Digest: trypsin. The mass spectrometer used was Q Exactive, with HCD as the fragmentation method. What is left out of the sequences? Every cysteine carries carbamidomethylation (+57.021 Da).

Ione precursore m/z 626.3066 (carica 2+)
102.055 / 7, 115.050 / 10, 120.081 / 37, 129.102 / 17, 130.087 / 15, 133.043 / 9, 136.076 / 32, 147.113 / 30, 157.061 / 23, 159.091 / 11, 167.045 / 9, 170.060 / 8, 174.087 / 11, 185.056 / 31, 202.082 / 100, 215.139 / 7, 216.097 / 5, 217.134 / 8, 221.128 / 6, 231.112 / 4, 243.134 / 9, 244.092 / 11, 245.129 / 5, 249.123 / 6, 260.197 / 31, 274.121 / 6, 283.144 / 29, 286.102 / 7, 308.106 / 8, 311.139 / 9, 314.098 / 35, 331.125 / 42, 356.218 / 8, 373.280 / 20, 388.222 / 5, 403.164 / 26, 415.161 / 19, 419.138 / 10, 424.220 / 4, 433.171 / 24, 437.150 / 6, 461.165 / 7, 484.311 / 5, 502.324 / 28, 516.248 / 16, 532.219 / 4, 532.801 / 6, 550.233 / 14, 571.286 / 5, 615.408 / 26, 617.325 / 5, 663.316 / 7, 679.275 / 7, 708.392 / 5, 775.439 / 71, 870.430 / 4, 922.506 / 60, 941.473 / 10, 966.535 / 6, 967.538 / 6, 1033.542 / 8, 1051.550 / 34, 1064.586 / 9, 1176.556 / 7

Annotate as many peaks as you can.
147.113 y1, 424.220 y3, 571.286 y4, 870.430 y7, 941.473 y8, 311.139 b2, 129.102 y1-H2O, 130.087 y1-NH3, 663.316 b6-H2O, 283.144 a2, 120.081 Imm-F, 136.076 Imm-Y

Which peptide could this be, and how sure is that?
YFADIAFNYK
How sure: almost certain, 99%

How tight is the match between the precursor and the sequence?
Referenced to the computed m/z of 626.3059, the error is +1.2 ppm.

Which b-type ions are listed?
b2.

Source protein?
phenylalanine 4-monooxygenase (PSYICH_LOCUS2991, A0A9P0G8Q8), residues 171 to 180.